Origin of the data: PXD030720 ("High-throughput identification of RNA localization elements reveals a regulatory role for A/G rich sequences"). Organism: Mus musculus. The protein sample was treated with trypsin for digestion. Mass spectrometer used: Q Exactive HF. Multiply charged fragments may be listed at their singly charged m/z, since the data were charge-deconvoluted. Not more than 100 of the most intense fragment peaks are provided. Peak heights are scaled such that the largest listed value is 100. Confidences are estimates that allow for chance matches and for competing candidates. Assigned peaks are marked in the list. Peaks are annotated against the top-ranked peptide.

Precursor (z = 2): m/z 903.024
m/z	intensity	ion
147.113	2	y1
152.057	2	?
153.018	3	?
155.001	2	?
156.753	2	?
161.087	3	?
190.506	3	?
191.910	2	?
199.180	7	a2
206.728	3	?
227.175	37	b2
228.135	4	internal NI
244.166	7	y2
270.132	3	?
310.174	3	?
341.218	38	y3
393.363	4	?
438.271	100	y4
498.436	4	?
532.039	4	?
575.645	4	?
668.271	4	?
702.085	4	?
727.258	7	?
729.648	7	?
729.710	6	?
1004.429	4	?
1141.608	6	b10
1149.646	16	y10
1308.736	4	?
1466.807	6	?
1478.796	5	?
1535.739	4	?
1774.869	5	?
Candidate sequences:
#1 LLLTSQEENILLPPPK: highly likely, 90%
Mods: none
Cleavages seen: 7 of 15
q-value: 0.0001
Order taken from the database: L3-Q6, E7-I10